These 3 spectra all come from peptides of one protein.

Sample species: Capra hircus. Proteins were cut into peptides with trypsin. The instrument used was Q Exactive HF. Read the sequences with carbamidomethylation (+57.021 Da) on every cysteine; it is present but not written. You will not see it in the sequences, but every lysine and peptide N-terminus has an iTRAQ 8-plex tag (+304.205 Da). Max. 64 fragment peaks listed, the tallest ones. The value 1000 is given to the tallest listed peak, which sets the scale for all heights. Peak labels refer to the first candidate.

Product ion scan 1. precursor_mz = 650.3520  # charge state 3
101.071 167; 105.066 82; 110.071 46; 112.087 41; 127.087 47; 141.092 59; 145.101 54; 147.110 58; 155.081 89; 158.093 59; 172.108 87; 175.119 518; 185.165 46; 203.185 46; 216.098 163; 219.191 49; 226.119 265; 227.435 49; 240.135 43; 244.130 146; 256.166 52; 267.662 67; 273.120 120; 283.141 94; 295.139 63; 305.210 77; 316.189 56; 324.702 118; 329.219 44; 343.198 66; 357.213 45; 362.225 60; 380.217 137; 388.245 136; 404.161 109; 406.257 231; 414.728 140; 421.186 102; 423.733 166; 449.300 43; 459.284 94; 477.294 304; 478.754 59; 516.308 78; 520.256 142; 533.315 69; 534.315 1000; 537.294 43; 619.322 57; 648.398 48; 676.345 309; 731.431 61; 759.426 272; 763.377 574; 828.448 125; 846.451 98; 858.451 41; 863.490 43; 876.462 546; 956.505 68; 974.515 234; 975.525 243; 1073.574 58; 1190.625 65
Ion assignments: {"175.119": "y1", "421.186": "y3", "520.256": "y4", "619.322": "y5", "676.345": "y6", "763.377": "y7", "876.462": "y8", "975.525": "y9", "1190.625": "y11", "406.257": "b1", "477.294": "b2", "534.315": "b3", "759.426": "b5", "846.451": "b6", "974.515": "b7", "1073.574": "b8", "158.093": "y1-NH3", "273.120": "y2-NH3", "404.161": "y3-NH3", "858.451": "y8-H2O", "459.284": "b2-H2O", "516.308": "b3-H2O", "828.448": "b6-H2O", "956.505": "b7-H2O", "449.300": "a2", "731.431": "a5", "127.087": "int GP-CO", "155.081": "int GP", "216.098": "int QS", "226.119": "int PQ", "244.130": "int SGV", "256.166": "int GVV", "283.141": "int GPQ", "343.198": "int SGVV", "357.213": "int VLSG", "101.071": "Imm-Q", "112.087": "Imm-R-NH3", "305.210": "whole tag"}
Interpretation: TAGPQSQVLSGVVMDR [secure, 99%]

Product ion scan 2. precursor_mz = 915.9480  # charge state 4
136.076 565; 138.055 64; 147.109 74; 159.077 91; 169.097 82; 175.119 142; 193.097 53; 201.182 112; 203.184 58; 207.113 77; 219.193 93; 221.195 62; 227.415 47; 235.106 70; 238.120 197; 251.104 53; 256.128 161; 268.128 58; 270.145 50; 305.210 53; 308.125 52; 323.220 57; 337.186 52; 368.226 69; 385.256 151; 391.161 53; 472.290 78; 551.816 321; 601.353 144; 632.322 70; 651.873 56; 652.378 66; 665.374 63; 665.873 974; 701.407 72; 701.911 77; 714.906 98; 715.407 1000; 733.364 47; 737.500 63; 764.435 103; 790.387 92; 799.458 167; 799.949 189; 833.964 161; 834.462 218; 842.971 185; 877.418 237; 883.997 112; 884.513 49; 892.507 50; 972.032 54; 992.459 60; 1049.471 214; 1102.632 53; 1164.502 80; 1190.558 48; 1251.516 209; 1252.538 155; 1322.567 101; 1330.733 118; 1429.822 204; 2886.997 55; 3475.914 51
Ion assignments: {"175.119": "y1", "385.256": "y3", "472.290": "y4", "632.322": "y5", "733.364": "y6", "790.387": "y7", "877.418": "y8", "992.459": "y9", "1049.471": "y10", "1164.502": "y11", "1251.516": "y12", "1322.567": "y13", "737.500": "b1", "1102.632": "b4", "551.816": "b4++", "601.353": "b5++", "1330.733": "b6", "665.873": "b6++", "1429.822": "b7", "715.407": "b7++", "799.458": "b9++", "842.971": "b10++", "892.507": "b11++", "368.226": "y3-NH3", "833.964": "b10-H2O++", "834.462": "b10-NH3++", "883.997": "b11-NH3++", "159.077": "int AS", "169.097": "int PA", "207.113": "int SF-CO", "235.106": "int SF", "238.120": "int PAS-H2O", "251.104": "int YS", "256.128": "int PAS", "308.125": "int GYS", "136.076": "Imm-Y", "305.210": "whole tag"}
Interpretation: KYSDVEVPASVTGYSFASDGDSGTCSPLR [secure, 99%]

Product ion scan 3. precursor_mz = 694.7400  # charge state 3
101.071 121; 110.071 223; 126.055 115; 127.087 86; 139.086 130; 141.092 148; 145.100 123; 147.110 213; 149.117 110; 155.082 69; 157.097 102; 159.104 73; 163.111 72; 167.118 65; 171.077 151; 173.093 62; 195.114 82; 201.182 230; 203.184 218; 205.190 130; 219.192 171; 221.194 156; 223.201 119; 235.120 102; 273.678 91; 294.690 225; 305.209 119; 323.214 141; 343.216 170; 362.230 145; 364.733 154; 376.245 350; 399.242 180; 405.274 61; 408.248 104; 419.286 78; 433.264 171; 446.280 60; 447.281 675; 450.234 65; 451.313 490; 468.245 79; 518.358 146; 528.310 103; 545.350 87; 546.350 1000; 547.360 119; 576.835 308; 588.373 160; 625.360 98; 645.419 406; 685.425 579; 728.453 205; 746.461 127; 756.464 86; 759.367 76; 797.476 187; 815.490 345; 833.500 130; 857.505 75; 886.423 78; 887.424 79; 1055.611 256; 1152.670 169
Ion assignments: {"451.313": "y1", "588.373": "y2", "294.690": "y2++", "685.425": "y3", "343.216": "y3++", "756.464": "y4", "857.505": "y5", "1055.611": "y7", "528.310": "y7++", "1152.670": "y8", "576.835": "y8++", "625.360": "y9++", "376.245": "b1", "447.281": "b2", "546.350": "b3", "645.419": "b4", "746.461": "b5", "833.500": "b6", "728.453": "b5-H2O", "815.490": "b6-H2O", "419.286": "a2", "518.358": "a3", "235.120": "int PH", "468.245": "int PPTTA", "110.071": "Imm-H", "305.209": "whole tag"}
Interpretation: AAVVTSPPPTTAPHK [secure, 99%]

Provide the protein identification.
Alpha-adducin (ADD1, A0A452FUX8).

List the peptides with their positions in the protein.
AAVVTSPPPTTAPHK (7-21), KYSDVEVPASVTGYSFASDGDSGTCSPLR (406-434), TAGPQSQVLSGVVMDR (516-531).

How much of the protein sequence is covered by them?
The protein has 736 residues and they cover 60 of them (8%).